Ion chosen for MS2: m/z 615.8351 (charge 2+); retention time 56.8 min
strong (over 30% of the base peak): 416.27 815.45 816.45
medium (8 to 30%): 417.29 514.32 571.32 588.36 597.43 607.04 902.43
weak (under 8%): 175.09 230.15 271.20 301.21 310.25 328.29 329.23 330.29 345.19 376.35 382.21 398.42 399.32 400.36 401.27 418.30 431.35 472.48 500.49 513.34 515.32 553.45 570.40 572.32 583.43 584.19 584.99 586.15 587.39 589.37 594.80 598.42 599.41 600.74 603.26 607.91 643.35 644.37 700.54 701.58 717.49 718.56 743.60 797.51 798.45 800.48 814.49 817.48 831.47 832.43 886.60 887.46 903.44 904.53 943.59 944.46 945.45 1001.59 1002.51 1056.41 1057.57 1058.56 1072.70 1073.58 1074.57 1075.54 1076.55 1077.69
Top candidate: (tmt)-VANEGDAGLR - very strong, 99%
Formula: C48[13C]4H88N15[15N]O18
Calculated monoisotopic mass: 1229.6567 Da
Precursor mass error: -0.9 ppm
Share of listed intensity explained: 76%
Protein match: Chaperone protein DnaJ (dnaJ, Q5N0G1)
Assigned peaks: 416.27 = y4, 588.36 = y6, 717.49 = y7, 831.47 = y8, 902.43 = y9, 329.23 = b1, 400.36 = b2, 514.32 = b3, 643.35 = b4, 815.45 = b6, 886.60 = b7, 943.59 = b8, 1056.41 = b9, 271.20 = y2-NH3, 328.29 = y3-NH3, 399.32 = y4-NH3, 513.34 = y5-H2O, 571.32 = y6-NH3, 301.21 = a1, 607.04 = parent-H2O 2+, 401.27 = b2 isotope, 417.29 = y4 isotope, 515.32 = b3 isotope, 572.32 = y6-NH3 isotope, 589.37 = y6 isotope, 644.37 = b4 isotope, 816.45 = b6 isotope, 832.43 = y8 isotope, 887.46 = b7 isotope, 903.44 = y9 isotope, 944.46 = b8 isotope, 1057.57 = b9 isotope

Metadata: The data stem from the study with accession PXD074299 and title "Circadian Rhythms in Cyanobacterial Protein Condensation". Sample organism: Synechococcus elongatus PCC 7942 = FACHB-805. The study asks how the circadian clock controls glycogen metabolism in the cyanobacterium Synechococcus elongatus PCC 7942, focusing on rhythmic condensation of glycogen synthase GlgA. Cells collected at dawn and dusk were separated into insoluble pellet and soluble supernatant fractions, and their proteomes were compared by TMT-labelled quantitative proteomics. Sample details: strain: PCC 7942; time: dawn; extract: insoluble pellet fraction. The proteins were cleaved with trypsin. The instrument in this experiment was Orbitrap Fusion Lumos; ions were fragmented by CID. Low-resolution MS/MS; allow 0.5 m/z on fragment masses.